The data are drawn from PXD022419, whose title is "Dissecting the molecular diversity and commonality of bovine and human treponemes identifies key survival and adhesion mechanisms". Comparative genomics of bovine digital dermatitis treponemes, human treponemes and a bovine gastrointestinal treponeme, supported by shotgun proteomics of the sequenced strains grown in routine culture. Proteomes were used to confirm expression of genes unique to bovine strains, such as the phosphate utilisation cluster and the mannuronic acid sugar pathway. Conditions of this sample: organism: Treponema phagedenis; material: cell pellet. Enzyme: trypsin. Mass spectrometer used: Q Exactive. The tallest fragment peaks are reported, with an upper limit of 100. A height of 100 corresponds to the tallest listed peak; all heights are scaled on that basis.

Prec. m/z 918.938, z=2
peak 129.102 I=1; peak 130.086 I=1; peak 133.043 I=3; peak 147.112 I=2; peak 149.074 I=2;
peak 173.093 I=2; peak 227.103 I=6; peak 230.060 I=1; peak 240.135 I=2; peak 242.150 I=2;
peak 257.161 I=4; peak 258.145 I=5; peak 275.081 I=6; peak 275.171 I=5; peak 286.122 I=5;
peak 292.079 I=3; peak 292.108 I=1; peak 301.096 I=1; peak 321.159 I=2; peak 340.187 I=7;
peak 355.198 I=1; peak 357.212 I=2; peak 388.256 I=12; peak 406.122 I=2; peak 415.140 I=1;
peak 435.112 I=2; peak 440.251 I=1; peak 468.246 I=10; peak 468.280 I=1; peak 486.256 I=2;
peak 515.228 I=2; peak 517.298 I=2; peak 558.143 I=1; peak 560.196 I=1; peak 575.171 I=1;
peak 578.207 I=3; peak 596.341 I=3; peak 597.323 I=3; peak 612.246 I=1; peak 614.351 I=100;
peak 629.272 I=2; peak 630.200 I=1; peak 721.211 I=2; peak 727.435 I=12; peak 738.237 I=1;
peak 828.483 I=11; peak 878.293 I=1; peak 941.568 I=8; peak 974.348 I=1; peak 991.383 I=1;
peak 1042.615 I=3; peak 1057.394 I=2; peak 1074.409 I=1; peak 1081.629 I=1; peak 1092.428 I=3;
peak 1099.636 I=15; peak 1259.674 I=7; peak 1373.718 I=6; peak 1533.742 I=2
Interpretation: ATMC[+57.0215]NC[+57.0215]GTLTIPELQK
Conf.: secure
Chemical formula: C75H129N21O26S3
Monoisotopic mass: 1835.8580 Da
Matched intensity: 90%
Cleavages seen: 14 of 15
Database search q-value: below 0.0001
Protein: IMP dehydrogenase (FUT82_03890, A0A0B7H1R5)
Protein positions: 456-471
Order taken from the database: A1-T2
Matched peaks:
147.11 y1 +K
275.17 y2 +Q
388.26 y3 +L
517.30 y4 +E
614.35 y5 +P
727.44 y6 +I
828.48 y7 +T
941.57 y8 +L
1042.62 y9 +T
1099.64 y10 +G
1259.67 y11 +C[+57.0215]
1373.72 y12 +N
1533.74 y13 +C[+57.0215]
173.09 b2 +AT
578.21 b5 +MC[+57.0215]N
738.24 b6 +C[+57.0215]
129.10 y1-H2O
130.09 y1-NH3
257.16 y2-H2O
258.15 y2-NH3
596.34 y5-H2O
597.32 y5-NH3
1081.63 y10-H2O
286.12 b3-H2O
560.20 b5-H2O
721.21 b6-NH3
878.29 b8-H2O
991.38 b9-H2O
1092.43 b10-H2O
227.10 internal-PE
242.15 internal-LQ
275.08 internal-C[+57.0215]N
292.08 internal-MC[+57.0215]
340.19 internal-IPE
406.12 internal-MC[+57.0215]N
435.11 internal-C[+57.0215]NC[+57.0215]
468.25 internal-PELQ
133.04 imm C(cam)